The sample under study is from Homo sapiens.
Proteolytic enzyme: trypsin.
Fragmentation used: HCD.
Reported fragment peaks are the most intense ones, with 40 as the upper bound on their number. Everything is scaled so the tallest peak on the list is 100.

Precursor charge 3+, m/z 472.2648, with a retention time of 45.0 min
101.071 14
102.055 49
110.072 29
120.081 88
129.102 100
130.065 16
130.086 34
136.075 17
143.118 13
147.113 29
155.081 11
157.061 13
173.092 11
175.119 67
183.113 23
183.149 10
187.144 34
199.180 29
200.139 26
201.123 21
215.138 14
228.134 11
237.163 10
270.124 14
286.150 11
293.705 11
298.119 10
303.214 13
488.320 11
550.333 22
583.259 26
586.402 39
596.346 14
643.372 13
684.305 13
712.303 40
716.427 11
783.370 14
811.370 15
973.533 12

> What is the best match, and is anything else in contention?
EWEREVLGIKR, 99%

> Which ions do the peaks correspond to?
ion	m/z
a1	102.055
y1	175.119
y3-NH3²⁺	200.139
y4²⁺	237.163
y5²⁺	293.705
b2-H2O	298.119
y2	303.214
y9²⁺	550.333
b4-H2O	583.259
y5	586.402
y10²⁺	643.372
b5-H2O	712.303
b6-H2O	811.370

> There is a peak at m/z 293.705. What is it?
m/z 293.705 is due to y5²⁺, that is, the last 5 residues (LGIKR), charge 2+.